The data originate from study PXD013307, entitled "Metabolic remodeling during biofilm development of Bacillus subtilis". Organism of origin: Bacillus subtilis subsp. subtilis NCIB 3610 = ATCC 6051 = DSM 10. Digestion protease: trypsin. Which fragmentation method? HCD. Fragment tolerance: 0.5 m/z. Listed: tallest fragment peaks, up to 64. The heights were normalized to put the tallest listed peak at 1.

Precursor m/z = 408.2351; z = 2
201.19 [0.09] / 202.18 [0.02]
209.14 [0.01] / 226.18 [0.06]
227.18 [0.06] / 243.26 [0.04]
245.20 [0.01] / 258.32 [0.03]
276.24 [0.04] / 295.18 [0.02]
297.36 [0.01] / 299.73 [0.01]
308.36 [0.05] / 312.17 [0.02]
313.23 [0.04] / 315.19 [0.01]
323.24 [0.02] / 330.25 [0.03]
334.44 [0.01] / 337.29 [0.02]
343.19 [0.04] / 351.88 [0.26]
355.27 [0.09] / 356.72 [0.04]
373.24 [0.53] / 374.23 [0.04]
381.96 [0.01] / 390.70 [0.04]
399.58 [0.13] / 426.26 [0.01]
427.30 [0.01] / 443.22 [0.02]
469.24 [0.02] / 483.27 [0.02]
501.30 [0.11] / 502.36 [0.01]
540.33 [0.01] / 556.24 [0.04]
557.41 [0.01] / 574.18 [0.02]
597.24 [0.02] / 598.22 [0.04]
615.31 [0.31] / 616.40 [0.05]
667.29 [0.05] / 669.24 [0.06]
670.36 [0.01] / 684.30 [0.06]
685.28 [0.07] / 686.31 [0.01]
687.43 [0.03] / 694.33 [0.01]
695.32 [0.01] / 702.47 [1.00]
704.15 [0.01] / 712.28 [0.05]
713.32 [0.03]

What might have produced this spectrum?
LSNKPEK, very high

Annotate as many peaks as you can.
276.24: y2, 373.24: y3, 501.30: y4, 615.31: y5, 702.47: y6, 351.88: y6(2+), 201.19: b2, 355.27: y3-H2O, 483.27: y4-H2O, 684.30: y6-H2O, 685.28: y6-NH3, 399.58: precursor-H2O(2+), 374.23: y3+i, 502.36: y4+i, 616.40: y5+i, 686.31: y6-NH3+i

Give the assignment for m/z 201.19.
The peak at m/z 201.19 belongs to b2, i.e. the first 2 residues (LS), charge 1+.

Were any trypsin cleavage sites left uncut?
There are none.

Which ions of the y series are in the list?
y2, y3, y4, y5 and y6.